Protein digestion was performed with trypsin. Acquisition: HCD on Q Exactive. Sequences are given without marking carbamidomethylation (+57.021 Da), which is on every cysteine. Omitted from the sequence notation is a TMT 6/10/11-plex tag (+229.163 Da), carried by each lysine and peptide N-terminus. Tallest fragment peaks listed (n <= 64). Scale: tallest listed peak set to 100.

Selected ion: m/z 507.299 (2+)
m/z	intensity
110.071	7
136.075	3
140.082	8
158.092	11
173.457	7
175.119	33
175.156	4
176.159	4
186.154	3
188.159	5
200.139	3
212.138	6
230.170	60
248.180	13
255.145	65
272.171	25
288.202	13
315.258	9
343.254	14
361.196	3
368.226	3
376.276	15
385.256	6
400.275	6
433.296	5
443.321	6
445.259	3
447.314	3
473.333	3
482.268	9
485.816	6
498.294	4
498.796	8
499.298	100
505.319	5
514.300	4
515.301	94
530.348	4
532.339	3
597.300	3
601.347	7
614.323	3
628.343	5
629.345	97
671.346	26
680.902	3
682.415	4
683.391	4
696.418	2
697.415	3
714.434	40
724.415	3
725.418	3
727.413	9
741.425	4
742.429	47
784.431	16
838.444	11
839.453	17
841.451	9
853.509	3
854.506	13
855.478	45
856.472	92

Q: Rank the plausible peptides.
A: LGDNLPR [confident]

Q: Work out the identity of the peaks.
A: 158.092 is y1-NH3, 175.119 is y1, 230.170 is intact tag, 255.145 is y2-NH3, 272.171 is y2, 315.258 is a1, 343.254 is b1, 368.226 is y3-NH3, 385.256 is y3, 400.275 is b2, 482.268 is y4-NH3, 498.294 is precursor-H2O(2+), 499.298 is y4, 515.301 is b3, 597.300 is y5-NH3, 601.347 is a4, 614.323 is y5, 629.345 is b4, 671.346 is y6, 714.434 is a5, 724.415 is b5-H2O, 742.429 is b5